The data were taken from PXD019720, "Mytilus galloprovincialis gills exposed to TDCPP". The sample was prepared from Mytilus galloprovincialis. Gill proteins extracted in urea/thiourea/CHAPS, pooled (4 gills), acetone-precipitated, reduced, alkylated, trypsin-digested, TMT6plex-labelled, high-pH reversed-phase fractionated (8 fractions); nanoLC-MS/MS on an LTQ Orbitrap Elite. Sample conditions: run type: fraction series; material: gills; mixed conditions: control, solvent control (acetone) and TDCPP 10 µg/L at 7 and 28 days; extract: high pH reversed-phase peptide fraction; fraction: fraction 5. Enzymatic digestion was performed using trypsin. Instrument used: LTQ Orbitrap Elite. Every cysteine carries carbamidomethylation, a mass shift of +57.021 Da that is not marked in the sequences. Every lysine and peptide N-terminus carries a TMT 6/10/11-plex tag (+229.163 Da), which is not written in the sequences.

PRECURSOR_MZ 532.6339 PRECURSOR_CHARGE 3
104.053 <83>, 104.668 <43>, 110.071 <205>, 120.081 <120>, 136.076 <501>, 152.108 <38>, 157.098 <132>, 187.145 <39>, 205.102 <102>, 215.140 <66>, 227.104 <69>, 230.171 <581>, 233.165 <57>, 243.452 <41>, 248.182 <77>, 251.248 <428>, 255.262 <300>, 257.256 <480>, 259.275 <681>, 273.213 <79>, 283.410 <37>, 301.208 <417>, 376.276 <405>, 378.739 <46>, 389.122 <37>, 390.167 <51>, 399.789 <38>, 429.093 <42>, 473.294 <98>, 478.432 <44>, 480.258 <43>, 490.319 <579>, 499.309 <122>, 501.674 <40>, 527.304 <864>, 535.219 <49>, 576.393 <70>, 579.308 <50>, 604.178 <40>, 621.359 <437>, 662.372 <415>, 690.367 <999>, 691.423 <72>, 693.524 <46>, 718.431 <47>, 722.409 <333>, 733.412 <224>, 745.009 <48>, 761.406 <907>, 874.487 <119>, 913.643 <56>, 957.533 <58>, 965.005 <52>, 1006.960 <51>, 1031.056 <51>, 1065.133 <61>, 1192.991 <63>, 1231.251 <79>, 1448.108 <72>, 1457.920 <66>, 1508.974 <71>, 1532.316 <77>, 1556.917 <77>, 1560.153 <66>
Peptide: APEYALTMNK
Est. probability: 99%
Modifications: only the fixed ones
Theoretical neutral mass: 1594.8795 Da
Cleavages seen: 8 of 9
Order not shown by the fragments: P2-E3
Identified fragments: Imm-M (104.05), Imm-Y (136.08), int(LT-CO) (187.15), int(LT) (215.14), int(PE) (227.10), intact tag (230.17), a1 (273.21), b1 (301.21), y1 (376.28), int(PEY) (390.17), y2-NH3 (473.29), y2 (490.32), a3 (499.31), b3 (527.30), y3 (621.36), a4 (662.37), b4 (690.37), y4 (722.41), a5 (733.41), b5 (761.41), b6 (874.49), b7-H2O (957.53)